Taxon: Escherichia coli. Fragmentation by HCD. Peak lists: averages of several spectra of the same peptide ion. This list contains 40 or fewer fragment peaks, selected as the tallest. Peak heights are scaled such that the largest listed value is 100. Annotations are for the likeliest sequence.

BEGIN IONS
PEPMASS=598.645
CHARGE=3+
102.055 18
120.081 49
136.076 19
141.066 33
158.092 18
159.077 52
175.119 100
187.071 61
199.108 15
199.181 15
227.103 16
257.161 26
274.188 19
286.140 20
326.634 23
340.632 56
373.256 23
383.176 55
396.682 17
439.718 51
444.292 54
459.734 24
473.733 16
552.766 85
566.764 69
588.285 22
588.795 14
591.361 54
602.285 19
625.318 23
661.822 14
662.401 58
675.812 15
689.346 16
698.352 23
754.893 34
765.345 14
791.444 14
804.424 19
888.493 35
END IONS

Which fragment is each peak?
y1 +R (175.12) | y2 +V (274.19) | y3 +V (373.26) | y4 +A (444.29) | y5 +F (591.36) | y6 +A (662.40) | y7 +E (791.44) | y8 +P (888.49) | y12(2+) (698.35) | y13(2+) +L (754.89) | y14(2+) +V (804.42) | b2 +GE (187.07) | b3 +V (286.14) | y1-17 (158.09) | y2-17 (257.16) | y12-18(2+) (689.35) | a2 (159.08) | int. PE-28 (199.11) | int. PE (227.10) | Imm-E (102.06) | Imm-F (120.08)

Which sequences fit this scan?
GEVLENLIPEAFAVVR plus a potassium ion in place of a proton (+37.956 Da), site not determined 99%